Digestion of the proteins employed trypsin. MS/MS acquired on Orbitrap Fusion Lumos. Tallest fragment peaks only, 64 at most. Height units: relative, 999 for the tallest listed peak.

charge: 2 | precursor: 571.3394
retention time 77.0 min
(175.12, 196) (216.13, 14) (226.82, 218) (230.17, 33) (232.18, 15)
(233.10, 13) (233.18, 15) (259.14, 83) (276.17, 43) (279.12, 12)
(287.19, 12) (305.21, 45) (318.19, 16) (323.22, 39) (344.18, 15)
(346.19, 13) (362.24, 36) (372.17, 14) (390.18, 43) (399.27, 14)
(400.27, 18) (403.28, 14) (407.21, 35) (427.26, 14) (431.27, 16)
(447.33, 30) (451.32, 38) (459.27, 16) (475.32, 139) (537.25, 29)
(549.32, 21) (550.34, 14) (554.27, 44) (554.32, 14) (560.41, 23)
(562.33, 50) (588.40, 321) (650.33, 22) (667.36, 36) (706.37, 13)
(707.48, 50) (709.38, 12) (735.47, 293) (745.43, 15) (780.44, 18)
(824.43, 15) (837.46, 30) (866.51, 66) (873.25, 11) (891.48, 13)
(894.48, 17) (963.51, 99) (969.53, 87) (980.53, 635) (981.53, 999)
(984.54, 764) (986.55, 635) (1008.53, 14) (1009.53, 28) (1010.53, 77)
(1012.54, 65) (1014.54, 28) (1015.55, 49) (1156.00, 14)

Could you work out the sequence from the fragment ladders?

Precursor: m/z 571.3394; charge: 2+; neutral mass: 1140.664 Da.

y fragments, read from the C-terminus, starting with one water and one proton (19.018):
y1 175.12: +156.10 = R
y2 276.17: +101.05 = T
y3 407.21: +131.04 = M
y4 554.27: +147.06 = F
y5 667.36: +113.09 = L/I
y6 780.44: +113.08 = L/I
The gap from the last y ion to the whole peptide (MH+) is 361.23, which corresponds to G with the terminal +304.21

b ions, from the N-terminus, starting at a proton (1.007):
b1 362.24: +361.23 = G with the terminal +304.21
b2 475.32: +113.08 = L/I
b3 588.40: +113.08 = L/I
b4 735.47: +147.07 = F
b5 866.51: +131.04 = M
How far from the last b ion to MH+ minus water? 257.15 = perhaps R + T (order unknown)

Match = [TMTpro]-GLLFMTR, mass (calc.) = 1140.665 Da. The steps do not tell L from I, so the letters chosen there are not shown by the ladders.

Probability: 99%
Peak annotations: y1 = 175.12 | y2 = 276.17 | y3 = 407.21 | y4 = 554.27 | y5 = 667.36 | y6 = 780.44 | b1 = 362.24 | b2 = 475.32 | b3 = 588.40 | b4 = 735.47 | b5 = 866.51 | y2-NH3 = 259.14 | y3-NH3 = 390.18 | y4-NH3 = 537.25 | y5-NH3 = 650.33 | a2 = 447.33 | a3 = 560.41 | a4 = 707.48 | parent-H2O^2 = 562.33 | tag ion = 305.21